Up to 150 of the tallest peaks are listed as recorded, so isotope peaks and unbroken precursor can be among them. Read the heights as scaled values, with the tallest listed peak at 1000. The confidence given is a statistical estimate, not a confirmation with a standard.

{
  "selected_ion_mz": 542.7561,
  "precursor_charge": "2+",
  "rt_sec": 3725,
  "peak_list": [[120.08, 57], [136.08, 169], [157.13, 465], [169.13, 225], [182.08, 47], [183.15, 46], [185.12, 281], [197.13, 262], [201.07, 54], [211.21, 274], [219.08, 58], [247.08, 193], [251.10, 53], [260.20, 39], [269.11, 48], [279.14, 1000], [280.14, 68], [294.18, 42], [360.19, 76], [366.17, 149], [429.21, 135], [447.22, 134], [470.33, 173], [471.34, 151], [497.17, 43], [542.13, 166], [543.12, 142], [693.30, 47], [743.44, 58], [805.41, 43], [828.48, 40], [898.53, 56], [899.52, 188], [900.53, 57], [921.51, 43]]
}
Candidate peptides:
1. MDIPVYSPY | 0.98
Elemental formula: C51H73N9O15S | Calculated monoisotopic mass: 1083.4947 Da | Mass error: +2.7 ppm | Intensity explained: 37% | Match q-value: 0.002 | Source protein: GDP-perosamine synthase (BruAb1_0544, Q57EK4) | Location: 1-9 | Taxon: Brucella abortus | Neutral mass: 1083.498 Da | Cleavage: one end was not made by the enzyme | Residues the ladder does not order: M1-D2, I3-Y6
Fragment annotation:
Imm-Y 136.08
y(1) 182.08
a(2) 219.08
b(2) 247.08
y(2) 279.14
y(2) 13C 280.14
int(PVY) 360.19
y(3) 366.17
int(PVYS) 447.22

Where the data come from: Sample origin: Brucella abortus. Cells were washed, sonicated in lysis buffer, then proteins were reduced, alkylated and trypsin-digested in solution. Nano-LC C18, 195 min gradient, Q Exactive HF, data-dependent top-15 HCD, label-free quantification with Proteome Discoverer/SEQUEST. Conditions of this sample: strain: 104-M; material: cells. The proteins were cleaved with trypsin.